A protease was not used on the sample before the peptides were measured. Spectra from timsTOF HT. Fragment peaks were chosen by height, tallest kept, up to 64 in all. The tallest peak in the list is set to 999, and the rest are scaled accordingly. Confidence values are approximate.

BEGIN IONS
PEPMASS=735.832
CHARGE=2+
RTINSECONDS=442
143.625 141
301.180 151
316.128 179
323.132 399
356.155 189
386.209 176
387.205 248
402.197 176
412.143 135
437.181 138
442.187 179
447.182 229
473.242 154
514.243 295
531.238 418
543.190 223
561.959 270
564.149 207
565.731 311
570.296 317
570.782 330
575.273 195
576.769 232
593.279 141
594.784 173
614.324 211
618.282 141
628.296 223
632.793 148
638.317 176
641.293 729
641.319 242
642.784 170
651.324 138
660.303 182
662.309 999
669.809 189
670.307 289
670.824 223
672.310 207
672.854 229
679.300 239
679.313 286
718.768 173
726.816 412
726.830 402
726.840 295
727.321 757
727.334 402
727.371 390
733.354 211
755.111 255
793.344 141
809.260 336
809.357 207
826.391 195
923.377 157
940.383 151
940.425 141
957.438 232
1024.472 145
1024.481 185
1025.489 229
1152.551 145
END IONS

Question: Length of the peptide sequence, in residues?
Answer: The peptide has 13 residues.

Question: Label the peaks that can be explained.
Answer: 402.197: internal-SDKA | 442.187: b4-H2O | 447.182: y4 | 531.238: b5 | 575.273: y5 | 576.769: b10²⁺ | 641.293: b11²⁺ | 660.303: b6-H2O | 662.309: y6 | 669.809: b12²⁺ | 670.307: b12²⁺+i | 726.830: p-H2O²⁺ | 727.321: p-NH3²⁺ | 727.334: p-H2O²⁺+i | 793.344: y7 | 809.357: b7 | 923.377: y8-NH3 | 940.425: y8 | 1024.481: b9 | 1025.489: b9+i | 1152.551: b10

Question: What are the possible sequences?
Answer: ESDKAFMSKQEGN (99%)

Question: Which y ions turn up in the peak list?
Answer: y4, y5, y6, y7 and y8.

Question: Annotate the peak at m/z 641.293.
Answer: At m/z 641.293: b11²⁺, corresponding to the first 11 residues (ESDKAFMSKQE), charge 2+.